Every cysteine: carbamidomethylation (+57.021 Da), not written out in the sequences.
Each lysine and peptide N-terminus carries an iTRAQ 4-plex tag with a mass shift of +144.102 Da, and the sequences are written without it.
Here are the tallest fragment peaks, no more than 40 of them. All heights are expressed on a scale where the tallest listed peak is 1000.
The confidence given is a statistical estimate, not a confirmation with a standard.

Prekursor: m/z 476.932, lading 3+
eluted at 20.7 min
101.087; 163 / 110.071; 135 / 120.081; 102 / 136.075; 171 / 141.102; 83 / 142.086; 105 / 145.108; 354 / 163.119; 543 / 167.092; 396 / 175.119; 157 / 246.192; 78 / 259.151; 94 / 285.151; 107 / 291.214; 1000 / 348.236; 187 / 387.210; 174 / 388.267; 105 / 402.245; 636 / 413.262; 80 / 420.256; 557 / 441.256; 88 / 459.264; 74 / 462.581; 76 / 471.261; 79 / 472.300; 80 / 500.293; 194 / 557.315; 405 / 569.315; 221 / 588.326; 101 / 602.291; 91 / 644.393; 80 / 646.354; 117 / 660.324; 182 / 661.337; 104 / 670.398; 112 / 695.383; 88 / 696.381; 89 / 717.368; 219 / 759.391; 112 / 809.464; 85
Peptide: NQLCVLHEK
Confidence: high
Calculated monoisotopic mass: 1427.7799 Da
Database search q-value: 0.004
Protein: Albumin (ALB, P02768)
Identified fragments:
imm. H	110.071
cleaved tag	145.108
b1	259.151
y1	291.214
b2	387.210
y2-H2O	402.245
y2	420.256
prec-NH3 3+	471.261
a3	472.300
b3	500.293
y3	557.315
b4	660.324
y4	670.398
b5	759.391

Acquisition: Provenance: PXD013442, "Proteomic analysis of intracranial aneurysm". Taxonomy: Homo sapiens. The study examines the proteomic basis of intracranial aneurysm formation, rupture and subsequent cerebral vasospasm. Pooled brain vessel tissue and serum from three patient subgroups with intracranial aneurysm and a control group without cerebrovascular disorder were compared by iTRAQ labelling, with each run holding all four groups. The sample: material: brain vessel tissue; groups in itraq mix: control and three intracranial aneurysm subgroups (pooled). The peptides result from digestion with trypsin. The instrument was LTQ Orbitrap, and the fragmentation method was HCD.